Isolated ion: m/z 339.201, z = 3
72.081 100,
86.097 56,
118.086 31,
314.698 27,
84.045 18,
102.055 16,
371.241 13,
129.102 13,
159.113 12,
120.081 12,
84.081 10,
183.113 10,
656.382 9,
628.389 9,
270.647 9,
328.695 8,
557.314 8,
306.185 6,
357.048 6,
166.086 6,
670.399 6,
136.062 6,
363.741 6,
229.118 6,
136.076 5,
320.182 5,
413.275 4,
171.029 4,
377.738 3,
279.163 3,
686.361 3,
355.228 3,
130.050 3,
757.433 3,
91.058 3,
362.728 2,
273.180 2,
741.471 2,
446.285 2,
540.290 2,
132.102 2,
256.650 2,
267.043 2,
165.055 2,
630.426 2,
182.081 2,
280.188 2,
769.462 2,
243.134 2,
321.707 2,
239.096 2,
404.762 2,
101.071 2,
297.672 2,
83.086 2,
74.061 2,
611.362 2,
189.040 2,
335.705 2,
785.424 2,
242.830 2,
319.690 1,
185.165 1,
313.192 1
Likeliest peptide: KRSGQVLEV
Confidence in the match: 90%
Modifications: none; Chemical formula: C43H78N14O14; Intensity explained: 60%; Bond coverage: 4 of 8; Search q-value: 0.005; Protein: V-type proton ATPase subunit B, brain isoform (ATP6V1B2, P21281); Residues: 81-89; Measured neutral mass: 1014.581 Da; Residues whose order the peaks leave open: K1-Q5
Explained peaks:
ion	m/z
y1	118.086
b5	557.314
b5++	279.163
b6	656.382
b6++	328.695
b7	769.462
y2-H2O	229.118
b5-NH3	540.290
b5-NH3++	270.647
b6-H2O++	319.690
b6-NH3++	320.182
a6	628.389
a7	741.471
internal-LE	243.134
imm(V)	72.081
imm(E-H2O)	84.045
imm(K-NH3)	84.081
imm(L/I)	86.097
imm(Q)	101.071
imm(E)	102.055

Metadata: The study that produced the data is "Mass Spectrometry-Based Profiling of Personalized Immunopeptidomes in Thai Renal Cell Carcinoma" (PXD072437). The sample derives from Homo sapiens. Tissue pulverised and lysed; HLA class I complexes immunopurified with W6/32 antibody on Protein G; peptides eluted in 10% acetic acid; offline RP-HPLC into 11 pooled fractions; nano LC-MS/MS on Q Exactive, label-free. These are peptides measured without any protease digest. The mass spectrometer was Q Exactive HF.